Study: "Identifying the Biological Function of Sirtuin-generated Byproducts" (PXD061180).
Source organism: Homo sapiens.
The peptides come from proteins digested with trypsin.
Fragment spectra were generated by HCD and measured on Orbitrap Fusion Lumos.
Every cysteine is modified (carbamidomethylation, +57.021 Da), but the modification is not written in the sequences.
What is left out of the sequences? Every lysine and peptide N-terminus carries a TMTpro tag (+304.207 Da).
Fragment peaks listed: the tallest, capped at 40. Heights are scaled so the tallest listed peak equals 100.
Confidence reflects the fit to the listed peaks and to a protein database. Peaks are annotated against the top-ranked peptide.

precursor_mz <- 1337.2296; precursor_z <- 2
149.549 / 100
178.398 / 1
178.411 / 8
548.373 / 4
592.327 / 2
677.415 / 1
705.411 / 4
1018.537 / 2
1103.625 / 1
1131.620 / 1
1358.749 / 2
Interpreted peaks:
* 548.373 = y2
* 677.415 = y3
* 1103.625 = y7
* 1358.749 = y10
* 592.327 = b3
* 705.411 = b4
* 1018.537 = b7
* 1131.620 = b8
Ranked matches: {"SEALPTDLP(ox)APSAPDLTEPK": "35%", "other": "65%"}
Measured neutral mass: 2672.445 Da